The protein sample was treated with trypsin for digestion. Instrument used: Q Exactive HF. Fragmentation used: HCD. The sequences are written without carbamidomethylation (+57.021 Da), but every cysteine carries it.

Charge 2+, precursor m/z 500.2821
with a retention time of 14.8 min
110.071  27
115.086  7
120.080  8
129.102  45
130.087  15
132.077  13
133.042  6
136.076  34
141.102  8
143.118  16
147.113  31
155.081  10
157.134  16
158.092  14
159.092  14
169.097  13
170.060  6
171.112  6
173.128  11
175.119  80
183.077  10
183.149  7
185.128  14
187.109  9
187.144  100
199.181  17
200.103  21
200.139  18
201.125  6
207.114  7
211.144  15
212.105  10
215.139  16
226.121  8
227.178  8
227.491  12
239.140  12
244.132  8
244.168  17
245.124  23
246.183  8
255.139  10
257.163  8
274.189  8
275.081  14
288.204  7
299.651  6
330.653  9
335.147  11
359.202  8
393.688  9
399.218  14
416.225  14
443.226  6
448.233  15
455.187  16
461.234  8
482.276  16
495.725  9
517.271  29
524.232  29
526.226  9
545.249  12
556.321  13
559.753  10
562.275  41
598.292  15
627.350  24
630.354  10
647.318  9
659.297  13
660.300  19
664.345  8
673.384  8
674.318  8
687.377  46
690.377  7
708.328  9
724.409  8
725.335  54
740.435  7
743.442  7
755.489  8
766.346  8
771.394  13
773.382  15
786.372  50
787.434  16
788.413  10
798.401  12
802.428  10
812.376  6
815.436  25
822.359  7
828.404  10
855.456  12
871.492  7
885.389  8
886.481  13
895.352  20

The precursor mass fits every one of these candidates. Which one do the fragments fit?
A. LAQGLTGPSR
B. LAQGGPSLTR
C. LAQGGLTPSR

LAQGLTGPSR, choice A. b and y ion matches: 9 for A, 7 for B and 7 for C.

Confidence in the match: 99%
Fragment annotation: 175.12 is y(1) | 687.38 is y(7) | 517.27 is y(5) | 815.44 is y(8) | 245.12 is y(2)-NH3 | 157.13 is a(2) | 399.22 is y(8)-H2O++ | 158.09 is y(1)-NH3 | 185.13 is b(2) | 416.23 is y(4) | 886.48 is y(9) | 798.40 is y(8)-NH3 | 630.35 is y(6) | 359.20 is y(3)